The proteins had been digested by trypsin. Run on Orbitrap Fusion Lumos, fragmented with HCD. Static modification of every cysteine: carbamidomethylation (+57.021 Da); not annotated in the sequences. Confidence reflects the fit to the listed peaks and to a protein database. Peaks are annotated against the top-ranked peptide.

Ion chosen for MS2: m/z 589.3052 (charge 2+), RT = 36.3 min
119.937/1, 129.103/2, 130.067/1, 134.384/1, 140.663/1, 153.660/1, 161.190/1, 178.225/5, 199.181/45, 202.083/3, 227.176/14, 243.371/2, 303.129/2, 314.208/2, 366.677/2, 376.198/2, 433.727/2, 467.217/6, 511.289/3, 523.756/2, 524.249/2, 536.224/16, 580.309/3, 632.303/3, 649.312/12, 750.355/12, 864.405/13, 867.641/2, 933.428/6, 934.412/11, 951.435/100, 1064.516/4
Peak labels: 376.198 is y3 +NSR | 536.224 is y4 +C | 649.312 is y5 +I | 750.355 is y6 +T | 864.405 is y7 +N | 951.435 is y8 +S | 1064.516 is y9 +I | 227.176 is b2 +LI | 314.208 is b3 +S | 366.677 is y6-H2O++ | 933.428 is y8-H2O | 934.412 is y8-NH3 | 467.217 is y8-H2O++ | 523.756 is y9-H2O++ | 524.249 is y9-NH3++ | 511.289 is b5-H2O | 199.181 is a2 | 580.309 is precursor-H2O++ | 202.083 is SN internal | 303.129 is SNT internal
Peptide candidates:
1) LISNTICNSR 99%
PTMs: only the fixed ones | Monoisotopic mass: 1176.5921 Da | Mass error: +3.2 ppm | Matched intensity: 92% | Stretches of unproven order: N8-R10